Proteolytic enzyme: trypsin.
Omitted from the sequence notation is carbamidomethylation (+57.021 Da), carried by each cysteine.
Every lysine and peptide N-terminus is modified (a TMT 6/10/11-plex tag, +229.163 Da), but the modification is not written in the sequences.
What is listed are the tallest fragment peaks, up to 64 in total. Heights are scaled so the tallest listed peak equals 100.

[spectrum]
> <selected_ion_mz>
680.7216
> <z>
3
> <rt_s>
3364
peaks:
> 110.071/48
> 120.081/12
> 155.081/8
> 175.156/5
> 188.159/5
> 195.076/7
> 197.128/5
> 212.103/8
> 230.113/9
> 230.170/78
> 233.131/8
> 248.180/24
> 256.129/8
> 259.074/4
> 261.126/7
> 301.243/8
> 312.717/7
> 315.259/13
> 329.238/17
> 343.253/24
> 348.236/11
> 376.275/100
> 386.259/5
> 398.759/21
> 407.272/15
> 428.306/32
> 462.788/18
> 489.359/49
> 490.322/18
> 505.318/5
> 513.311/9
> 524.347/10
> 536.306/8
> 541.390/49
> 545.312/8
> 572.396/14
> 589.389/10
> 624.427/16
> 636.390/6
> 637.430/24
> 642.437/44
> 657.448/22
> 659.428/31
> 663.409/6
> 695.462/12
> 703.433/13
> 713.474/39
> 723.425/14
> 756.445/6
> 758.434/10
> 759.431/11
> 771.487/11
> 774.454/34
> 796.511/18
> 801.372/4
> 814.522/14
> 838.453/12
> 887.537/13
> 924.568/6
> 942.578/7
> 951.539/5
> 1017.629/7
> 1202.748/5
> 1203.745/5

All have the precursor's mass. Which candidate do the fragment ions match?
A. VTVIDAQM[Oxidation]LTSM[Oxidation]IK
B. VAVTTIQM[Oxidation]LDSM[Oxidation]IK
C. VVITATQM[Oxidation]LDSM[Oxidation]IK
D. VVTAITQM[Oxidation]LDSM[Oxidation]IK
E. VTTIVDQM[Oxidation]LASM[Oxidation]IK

C
For the b and y ions, the match counts are 6 for A, 9 for B, 13 for C, 11 for D and 5 for E.

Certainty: 99%
Annotated peaks:
| m/z | ion |
|---|---|
| 376.275 | y1 |
| 489.359 | y2 |
| 636.390 | y3 |
| 723.425 | y4 |
| 838.453 | y5 |
| 951.539 | y6 |
| 329.238 | b1 |
| 428.306 | b2 |
| 541.390 | b3 |
| 642.437 | b4 |
| 713.474 | b5 |
| 814.522 | b6 |
| 942.578 | b7 |
| 572.396 | y3-CH4SO |
| 659.428 | y4-CH4SO |
| 774.454 | y5-CH4SO |
| 887.537 | y6-CH4SO |
| 624.427 | b4-H2O |
| 695.462 | b5-H2O |
| 796.511 | b6-H2O |
| 924.568 | b7-H2O |
| 301.243 | a1 |
| 212.103 | int(TQ-H2O) |
| 230.113 | int(TQ) |
| 233.131 | int(M[Oxidation]L-CO) |
| 261.126 | int(M[Oxidation]L) |
| 230.170 | whole tag |